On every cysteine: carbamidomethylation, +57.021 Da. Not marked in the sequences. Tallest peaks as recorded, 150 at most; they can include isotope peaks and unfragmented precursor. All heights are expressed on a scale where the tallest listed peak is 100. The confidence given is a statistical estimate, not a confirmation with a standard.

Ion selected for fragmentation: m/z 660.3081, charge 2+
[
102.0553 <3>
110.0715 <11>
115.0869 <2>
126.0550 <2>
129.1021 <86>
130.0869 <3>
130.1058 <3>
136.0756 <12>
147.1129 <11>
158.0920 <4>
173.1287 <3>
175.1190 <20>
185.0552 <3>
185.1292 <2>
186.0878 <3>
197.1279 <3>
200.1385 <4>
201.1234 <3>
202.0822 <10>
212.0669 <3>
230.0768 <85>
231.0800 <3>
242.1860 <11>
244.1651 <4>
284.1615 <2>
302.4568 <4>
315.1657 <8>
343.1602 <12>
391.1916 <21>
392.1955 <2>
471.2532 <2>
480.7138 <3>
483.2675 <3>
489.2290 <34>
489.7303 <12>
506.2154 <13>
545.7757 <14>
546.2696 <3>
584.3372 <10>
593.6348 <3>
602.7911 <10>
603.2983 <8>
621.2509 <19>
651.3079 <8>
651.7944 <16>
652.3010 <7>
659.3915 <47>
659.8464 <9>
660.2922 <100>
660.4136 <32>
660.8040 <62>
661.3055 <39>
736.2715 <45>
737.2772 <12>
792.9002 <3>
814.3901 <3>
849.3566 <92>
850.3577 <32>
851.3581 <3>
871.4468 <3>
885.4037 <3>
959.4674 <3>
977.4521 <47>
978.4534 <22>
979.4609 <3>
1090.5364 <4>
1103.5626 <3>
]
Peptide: DNIKLDDDSER
Certainty: high
Next best: -
Calculated monoisotopic mass: 1318.6001 Da | Precursor mass error: +1.2 ppm | Species: Nasonia vitripennis
Peak labels: y1 (175.12), y3 (391.19), y4 (506.22), y5 (621.25), y6 (736.27), y7 (849.36), y8 (977.45), y8^2 (489.23), y9 (1090.54), y9^2 (545.78), y10^2 (602.79), b2 (230.08), b3 (343.16), b4 (471.25), b5 (584.34), b7 (814.39), y1-NH3 (158.09), y8-NH3^2 (480.71), b2-H2O (212.07), b5-NH3^2 (284.16), a2 (202.08), a3 (315.17), p-H2O^2 (651.31), p-NH3^2 (651.79), int IK (242.19), imm. E (102.06), b2 M+1 (231.08), y3 M+1 (392.20), y8^2 M+1 (489.73), y10^2 M+1 (603.30), p-NH3^2 M+1 (652.30), y6 M+1 (737.28), y7 M+1 (850.36), y7 M+2 (851.36), y8 M+1 (978.45), y8 M+2 (979.46)

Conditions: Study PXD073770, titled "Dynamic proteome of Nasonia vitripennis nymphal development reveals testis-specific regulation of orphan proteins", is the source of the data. Species of origin: Nasonia vitripennis. enzyme=trypsin. Run on Q Exactive HF.